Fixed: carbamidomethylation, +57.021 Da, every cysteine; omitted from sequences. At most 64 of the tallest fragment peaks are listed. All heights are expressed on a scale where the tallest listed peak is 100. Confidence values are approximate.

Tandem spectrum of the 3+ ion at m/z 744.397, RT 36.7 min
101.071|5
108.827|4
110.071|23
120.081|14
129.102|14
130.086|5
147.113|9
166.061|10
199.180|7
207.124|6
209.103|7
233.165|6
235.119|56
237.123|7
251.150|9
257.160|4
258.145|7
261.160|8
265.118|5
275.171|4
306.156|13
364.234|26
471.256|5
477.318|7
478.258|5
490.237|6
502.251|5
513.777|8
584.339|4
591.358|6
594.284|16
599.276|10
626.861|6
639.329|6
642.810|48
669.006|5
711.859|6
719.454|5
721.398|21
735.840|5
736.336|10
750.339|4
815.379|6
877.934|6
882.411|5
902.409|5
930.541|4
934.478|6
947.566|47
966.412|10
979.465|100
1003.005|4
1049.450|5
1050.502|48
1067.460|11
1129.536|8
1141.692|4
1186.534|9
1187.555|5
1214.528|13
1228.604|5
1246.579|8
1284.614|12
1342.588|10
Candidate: LIHLNKIDPHAPNEMLYGR, 99%
Modified residues: none | Matched intensity: 64% | Bonds covered: 11 of 18 | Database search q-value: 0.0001
Identified fragments:
m/z 639.33: y5
m/z 882.41: y7
m/z 979.47: y8
m/z 490.24: y8 2+
m/z 1050.50: y9
m/z 1187.56: y10
m/z 594.28: y10 2+
m/z 1284.61: y11
m/z 642.81: y11 2+
m/z 877.93: y15 2+
m/z 934.48: y16 2+
m/z 1003.01: y17 2+
m/z 669.01: y17 3+
m/z 364.23: b3
m/z 477.32: b4
m/z 591.36: b5
m/z 719.45: b6
m/z 947.57: b8
m/z 626.86: b11 2+
m/z 930.54: b8-NH3
m/z 199.18: a2
m/z 207.12: int. PH-CO
m/z 209.10: int. HA
m/z 235.12: int. PH
m/z 251.15: int. IH
m/z 306.16: int. PHA
m/z 471.26: int. NKID
m/z 110.07: imm. H
Probable second peptide in the scan: MREWFSETFQK/2 at m/z 744.85, with y1 147.11, y2 275.17, b5 750.34, b7 966.41, b8 1067.46, b9 1214.53, b10 1342.59

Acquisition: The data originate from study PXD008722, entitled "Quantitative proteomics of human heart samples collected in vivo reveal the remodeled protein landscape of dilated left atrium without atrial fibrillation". The sample was obtained from Homo sapiens. The sample: material: right atrium biopsy; clinical group: mitral valve regurgitation; fraction: 5. For digestion, trypsin was used. The instrument was Q Exactive, and the fragmentation method was HCD.